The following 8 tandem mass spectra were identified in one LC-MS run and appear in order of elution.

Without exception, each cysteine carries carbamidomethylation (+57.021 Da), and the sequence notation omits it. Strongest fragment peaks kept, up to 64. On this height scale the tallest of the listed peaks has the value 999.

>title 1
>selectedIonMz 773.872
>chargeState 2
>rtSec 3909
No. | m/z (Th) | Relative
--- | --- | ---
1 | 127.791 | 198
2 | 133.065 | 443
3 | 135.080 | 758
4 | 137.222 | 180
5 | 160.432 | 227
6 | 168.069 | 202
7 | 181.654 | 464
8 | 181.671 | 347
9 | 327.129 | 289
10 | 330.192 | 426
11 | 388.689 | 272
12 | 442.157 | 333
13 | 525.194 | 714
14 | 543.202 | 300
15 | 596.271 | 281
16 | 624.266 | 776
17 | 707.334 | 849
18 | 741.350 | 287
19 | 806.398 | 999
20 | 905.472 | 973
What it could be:
  (-17.03)-QSGADTVVVSSETAGR: 0.90
Calculated monoisotopic mass: 1545.7271 Da; Bond coverage: 6 of 15; Organism: Mycobacterium tuberculosis; Order taken from the database: Q1-A4, S10-R16
Annotated peaks: 327.129 = b4 | 442.157 = b5 | 525.194 = b6-H2O | 543.202 = b6 | 624.266 = b7-H2O | 707.334 = y7 | 741.350 = b8 | 806.398 = y8 | 905.472 = y9

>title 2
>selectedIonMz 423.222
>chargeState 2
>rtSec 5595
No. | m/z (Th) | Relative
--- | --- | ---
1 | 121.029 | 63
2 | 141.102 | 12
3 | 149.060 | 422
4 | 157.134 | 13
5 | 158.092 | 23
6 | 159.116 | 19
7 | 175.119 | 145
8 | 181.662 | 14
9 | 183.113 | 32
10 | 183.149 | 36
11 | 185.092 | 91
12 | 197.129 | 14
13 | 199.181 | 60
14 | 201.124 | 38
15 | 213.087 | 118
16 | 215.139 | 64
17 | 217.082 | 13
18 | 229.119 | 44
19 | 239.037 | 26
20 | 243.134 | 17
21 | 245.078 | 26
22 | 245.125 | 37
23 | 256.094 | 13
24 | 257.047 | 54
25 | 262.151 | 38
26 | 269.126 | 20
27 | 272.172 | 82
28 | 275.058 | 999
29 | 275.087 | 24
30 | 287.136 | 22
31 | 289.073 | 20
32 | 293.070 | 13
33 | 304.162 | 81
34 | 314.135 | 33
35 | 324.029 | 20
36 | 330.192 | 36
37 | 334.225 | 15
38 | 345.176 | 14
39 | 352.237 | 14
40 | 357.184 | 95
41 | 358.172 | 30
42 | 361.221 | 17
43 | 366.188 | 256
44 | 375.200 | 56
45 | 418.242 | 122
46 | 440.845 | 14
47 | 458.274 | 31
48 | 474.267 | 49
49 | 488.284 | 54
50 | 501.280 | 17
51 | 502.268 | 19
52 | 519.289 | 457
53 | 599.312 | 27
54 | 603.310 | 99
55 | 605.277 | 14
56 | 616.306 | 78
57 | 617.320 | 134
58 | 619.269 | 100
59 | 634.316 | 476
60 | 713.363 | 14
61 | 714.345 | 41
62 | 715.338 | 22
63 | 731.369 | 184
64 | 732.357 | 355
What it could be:
  IDEIAER: 0.90
  LDELAER: 0.10
Calculated monoisotopic mass: 844.4290 Da; Bond coverage: 6 of 6; Order taken from the database: none
Annotated peaks (best match): 158.092 = y1-NH3 | 175.119 = y1 | 201.124 = a2 | 229.119 = b2 | 287.136 = y2-NH3 | 304.162 = y2 | 358.172 = y3-NH3 | 375.200 = y3 | 488.284 = y4 | 599.312 = y5-H2O | 617.320 = y5 | 714.345 = y6-H2O | 732.357 = y6
Apparently also in the isolation window: LPDTGVSR, 2+, precursor 422.73. Ions: 262.151 = y2 | 361.221 = y3 | 418.242 = y4 | 519.289 = y5 | 634.316 = y6 | 731.369 = y7

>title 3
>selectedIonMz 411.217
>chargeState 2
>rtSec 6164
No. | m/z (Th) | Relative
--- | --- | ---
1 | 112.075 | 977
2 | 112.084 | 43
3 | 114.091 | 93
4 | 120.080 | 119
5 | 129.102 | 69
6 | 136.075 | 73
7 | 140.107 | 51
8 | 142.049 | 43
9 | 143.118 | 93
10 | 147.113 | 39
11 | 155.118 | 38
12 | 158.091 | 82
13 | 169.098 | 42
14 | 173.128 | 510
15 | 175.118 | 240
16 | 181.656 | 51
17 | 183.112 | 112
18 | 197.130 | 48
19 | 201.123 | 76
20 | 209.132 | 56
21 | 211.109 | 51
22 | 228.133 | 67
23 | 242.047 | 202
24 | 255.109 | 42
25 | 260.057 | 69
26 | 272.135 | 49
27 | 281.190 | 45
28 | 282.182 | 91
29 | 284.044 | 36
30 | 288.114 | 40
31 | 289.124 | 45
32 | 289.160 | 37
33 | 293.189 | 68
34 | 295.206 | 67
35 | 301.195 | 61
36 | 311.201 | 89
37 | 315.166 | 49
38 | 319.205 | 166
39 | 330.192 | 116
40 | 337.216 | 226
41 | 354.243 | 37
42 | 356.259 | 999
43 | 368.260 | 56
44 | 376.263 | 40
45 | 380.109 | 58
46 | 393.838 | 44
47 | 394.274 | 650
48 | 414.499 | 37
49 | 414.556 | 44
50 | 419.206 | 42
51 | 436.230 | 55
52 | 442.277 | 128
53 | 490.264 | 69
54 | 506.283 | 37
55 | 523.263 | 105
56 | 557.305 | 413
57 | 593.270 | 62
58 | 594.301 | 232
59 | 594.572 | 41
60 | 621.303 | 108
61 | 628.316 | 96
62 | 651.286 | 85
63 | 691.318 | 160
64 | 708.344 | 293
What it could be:
  INASFNR: 0.99
Calculated monoisotopic mass: 820.4192 Da; Bond coverage: 6 of 6; Organism: Mycobacterium tuberculosis; Order taken from the database: none
Annotated peaks: 120.080 = imm(F) | 158.091 = y1-NH3 | 175.118 = y1 | 211.109 = b2-NH3 | 228.133 = b2 | 272.135 = y2-NH3 | 289.160 = y2 | 419.206 = y3-NH3 | 436.230 = y3 | 523.263 = y4 | 594.301 = y5 | 691.318 = y6-NH3 | 708.344 = y6

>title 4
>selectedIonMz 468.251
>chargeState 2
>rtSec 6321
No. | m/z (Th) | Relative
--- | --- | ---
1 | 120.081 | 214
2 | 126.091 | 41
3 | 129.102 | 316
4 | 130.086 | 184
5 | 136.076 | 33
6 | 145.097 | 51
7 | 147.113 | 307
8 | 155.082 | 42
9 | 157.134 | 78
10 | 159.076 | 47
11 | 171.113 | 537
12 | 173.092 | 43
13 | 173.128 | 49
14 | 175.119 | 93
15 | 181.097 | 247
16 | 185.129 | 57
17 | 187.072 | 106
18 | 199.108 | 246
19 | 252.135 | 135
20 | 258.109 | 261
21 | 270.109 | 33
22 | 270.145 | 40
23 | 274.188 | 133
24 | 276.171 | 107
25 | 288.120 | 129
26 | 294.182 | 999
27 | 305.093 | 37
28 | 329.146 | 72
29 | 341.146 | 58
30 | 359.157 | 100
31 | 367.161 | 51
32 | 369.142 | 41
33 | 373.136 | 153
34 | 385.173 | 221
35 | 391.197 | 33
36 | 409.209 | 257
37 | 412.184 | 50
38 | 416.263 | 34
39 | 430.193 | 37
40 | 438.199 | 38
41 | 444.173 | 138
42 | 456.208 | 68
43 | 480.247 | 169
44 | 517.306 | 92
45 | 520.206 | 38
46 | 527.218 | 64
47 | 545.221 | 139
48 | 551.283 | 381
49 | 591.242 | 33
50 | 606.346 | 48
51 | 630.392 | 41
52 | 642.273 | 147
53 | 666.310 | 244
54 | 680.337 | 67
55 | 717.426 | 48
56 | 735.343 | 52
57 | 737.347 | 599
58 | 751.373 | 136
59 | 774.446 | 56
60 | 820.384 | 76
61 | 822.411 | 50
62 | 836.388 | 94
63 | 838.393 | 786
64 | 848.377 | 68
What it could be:
  LAAGYADVR: 0.90
Calculated monoisotopic mass: 934.4872 Da; Bond coverage: 5 of 8; Organism: Mycobacterium tuberculosis; Order taken from the database: G4-D7
Annotated peaks: 136.076 = imm(Y) | 157.134 = a2 | 175.119 = y1 | 185.129 = b2 | 274.188 = y2 | 680.337 = y6 | 751.373 = y7 | 822.411 = y8

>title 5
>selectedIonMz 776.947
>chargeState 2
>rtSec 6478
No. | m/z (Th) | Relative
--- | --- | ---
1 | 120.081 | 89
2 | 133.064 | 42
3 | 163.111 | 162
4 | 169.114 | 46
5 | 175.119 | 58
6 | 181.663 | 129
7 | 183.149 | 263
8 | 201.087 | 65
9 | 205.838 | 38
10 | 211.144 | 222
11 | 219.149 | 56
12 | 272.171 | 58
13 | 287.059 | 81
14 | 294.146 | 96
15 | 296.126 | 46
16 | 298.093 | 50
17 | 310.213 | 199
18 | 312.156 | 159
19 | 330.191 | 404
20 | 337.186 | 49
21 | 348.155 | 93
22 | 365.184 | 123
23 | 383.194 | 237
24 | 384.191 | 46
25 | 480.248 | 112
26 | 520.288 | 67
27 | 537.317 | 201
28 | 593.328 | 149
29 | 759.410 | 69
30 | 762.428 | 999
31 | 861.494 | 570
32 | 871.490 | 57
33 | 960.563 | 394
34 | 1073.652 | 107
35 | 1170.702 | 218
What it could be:
  (-17.03)-QLSAPLVVPQPPAPR: 0.99
Calculated monoisotopic mass: 1551.8773 Da; Bond coverage: 9 of 14; Organism: Mycobacterium tuberculosis; Order taken from the database: Q1-S3, P9-Q10, P11-A13
Annotated peaks: 175.119 = y1 | 183.149 = int(PL-CO) | 211.144 = int(PL) | 272.171 = y2 | 294.146 = b3-H2O | 310.213 = int(PLV) | 312.156 = b3 | 365.184 = b4-H2O | 383.194 = b4 | 480.248 = b5 | 520.288 = y5-NH3 | 537.317 = y5 | 593.328 = b6 | 762.428 = y7 | 861.494 = y8 | 871.490 = b9-NH3 | 960.563 = y9 | 1073.652 = y10 | 1170.702 = y11

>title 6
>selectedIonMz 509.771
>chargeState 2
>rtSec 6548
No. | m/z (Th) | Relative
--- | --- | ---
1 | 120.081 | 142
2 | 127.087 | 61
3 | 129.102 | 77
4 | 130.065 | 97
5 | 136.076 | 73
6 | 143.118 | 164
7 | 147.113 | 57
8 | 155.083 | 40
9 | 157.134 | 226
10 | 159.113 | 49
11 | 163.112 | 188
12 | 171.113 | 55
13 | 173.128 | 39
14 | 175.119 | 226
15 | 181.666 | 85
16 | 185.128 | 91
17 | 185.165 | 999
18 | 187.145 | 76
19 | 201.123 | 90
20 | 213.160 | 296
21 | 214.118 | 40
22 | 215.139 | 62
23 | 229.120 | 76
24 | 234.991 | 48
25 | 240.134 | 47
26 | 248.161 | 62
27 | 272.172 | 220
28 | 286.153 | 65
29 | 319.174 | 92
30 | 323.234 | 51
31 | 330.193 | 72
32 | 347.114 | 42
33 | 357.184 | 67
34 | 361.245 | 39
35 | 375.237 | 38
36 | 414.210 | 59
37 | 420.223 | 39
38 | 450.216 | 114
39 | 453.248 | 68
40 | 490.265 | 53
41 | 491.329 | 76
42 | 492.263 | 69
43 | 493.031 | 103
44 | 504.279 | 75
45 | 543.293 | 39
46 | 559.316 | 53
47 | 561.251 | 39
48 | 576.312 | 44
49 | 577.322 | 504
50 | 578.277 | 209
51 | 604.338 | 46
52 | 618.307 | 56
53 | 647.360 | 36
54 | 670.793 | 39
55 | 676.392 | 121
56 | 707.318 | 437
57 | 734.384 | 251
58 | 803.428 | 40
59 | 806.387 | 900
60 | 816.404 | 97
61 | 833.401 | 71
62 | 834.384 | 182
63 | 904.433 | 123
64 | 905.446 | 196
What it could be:
  LVVEQMSGR: 0.99
Calculated monoisotopic mass: 1017.5277 Da; Bond coverage: 7 of 8; Organism: Mycobacterium tuberculosis; Order taken from the database: S7-G8
Annotated peaks: 175.119 = y1 | 185.165 = a2 | 201.123 = int(VE-CO) | 213.160 = b2 | 229.120 = int(VE) | 319.174 = y3 | 450.216 = y4 | 561.251 = y5-NH3 | 578.277 = y5 | 707.318 = y6 | 806.387 = y7 | 905.446 = y8

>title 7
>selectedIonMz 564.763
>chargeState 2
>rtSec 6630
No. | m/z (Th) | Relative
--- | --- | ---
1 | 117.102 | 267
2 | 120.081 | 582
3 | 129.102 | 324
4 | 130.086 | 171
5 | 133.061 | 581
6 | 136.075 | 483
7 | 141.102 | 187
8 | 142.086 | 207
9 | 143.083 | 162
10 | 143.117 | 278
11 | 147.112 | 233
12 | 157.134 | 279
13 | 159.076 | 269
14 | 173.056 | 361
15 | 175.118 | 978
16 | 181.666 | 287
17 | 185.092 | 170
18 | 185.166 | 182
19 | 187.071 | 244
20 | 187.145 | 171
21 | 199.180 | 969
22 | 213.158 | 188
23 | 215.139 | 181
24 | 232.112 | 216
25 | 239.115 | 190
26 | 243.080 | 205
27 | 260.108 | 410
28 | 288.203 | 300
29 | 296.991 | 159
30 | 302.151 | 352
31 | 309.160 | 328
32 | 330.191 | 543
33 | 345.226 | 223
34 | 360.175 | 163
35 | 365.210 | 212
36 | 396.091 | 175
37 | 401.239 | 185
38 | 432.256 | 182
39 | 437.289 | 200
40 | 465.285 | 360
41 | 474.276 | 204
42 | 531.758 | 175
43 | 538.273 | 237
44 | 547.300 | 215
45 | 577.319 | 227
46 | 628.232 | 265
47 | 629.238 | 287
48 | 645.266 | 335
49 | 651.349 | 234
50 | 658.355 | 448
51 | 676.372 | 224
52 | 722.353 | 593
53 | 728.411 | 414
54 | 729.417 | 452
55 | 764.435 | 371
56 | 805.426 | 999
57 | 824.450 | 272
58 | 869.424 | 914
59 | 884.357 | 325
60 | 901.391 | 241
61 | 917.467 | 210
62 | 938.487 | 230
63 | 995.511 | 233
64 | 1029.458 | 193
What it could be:
  VCFTM(+15.99)AEVR: 0.99
Calculated monoisotopic mass: 1127.5104 Da; Bond coverage: 5 of 8; Organism: Mycobacterium tuberculosis; Order taken from the database: T4-M5, A6-V8
Annotated peaks: 120.081 = imm(F) | 175.118 = y1 | 232.112 = a2 | 260.108 = b2 | 302.151 = y5-H2O++ | 474.276 = y4 | 658.355 = y6-CH4SO | 722.353 = y6 | 805.426 = y7-CH4SO | 869.424 = y7 | 1029.458 = y8

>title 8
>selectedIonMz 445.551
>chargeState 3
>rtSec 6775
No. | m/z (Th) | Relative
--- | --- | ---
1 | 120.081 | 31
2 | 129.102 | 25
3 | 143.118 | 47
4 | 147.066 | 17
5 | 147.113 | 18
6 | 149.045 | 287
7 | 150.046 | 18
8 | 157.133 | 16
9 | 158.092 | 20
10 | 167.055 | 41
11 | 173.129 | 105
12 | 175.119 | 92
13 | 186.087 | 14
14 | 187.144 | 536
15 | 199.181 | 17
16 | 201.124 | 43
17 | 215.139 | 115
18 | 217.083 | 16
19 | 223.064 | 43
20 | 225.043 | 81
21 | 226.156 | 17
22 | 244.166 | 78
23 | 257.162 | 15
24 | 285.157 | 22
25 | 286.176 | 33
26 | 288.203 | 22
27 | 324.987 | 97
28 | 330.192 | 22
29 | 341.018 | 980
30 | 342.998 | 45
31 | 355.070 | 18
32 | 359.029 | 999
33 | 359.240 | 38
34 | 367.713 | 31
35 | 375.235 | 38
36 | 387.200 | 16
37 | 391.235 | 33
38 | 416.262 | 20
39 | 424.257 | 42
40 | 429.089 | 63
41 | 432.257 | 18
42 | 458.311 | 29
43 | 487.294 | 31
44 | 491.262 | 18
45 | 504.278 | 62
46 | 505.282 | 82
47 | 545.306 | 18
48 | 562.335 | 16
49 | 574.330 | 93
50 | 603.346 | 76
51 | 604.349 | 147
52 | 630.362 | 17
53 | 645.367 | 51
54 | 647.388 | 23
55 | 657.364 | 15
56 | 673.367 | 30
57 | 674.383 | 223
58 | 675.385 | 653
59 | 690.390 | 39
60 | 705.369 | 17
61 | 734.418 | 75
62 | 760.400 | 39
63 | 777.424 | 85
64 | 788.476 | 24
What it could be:
  NAVTDEMSAQLR: 0.90
Calculated monoisotopic mass: 1333.6296 Da; Bond coverage: 8 of 11; Organism: Mycobacterium tuberculosis; Order taken from the database: N1-A2, T4-E6
Annotated peaks: 158.092 = a2 | 175.119 = y1 | 186.087 = b2 | 257.162 = a3 | 285.157 = b3 | 288.203 = y2 | 416.262 = y3 | 487.294 = y4 | 574.330 = y5 | 705.369 = y6
Apparently also in the isolation window: TLAVETVR, 2+, precursor 444.76. Ions: 215.139 = b2 | 286.176 = b3 | 375.235 = y3 | 504.278 = y4 | 603.346 = y5 | 674.383 = y6

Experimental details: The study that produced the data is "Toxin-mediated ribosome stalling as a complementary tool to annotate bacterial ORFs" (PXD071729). Organism(s): Mycobacterium tuberculosis H37Rv. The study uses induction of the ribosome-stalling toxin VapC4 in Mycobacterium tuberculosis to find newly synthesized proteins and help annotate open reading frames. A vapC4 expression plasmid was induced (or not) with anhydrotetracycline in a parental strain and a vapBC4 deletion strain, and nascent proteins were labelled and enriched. The digest was prepared with trypsin. MS/MS acquired on Orbitrap Eclipse.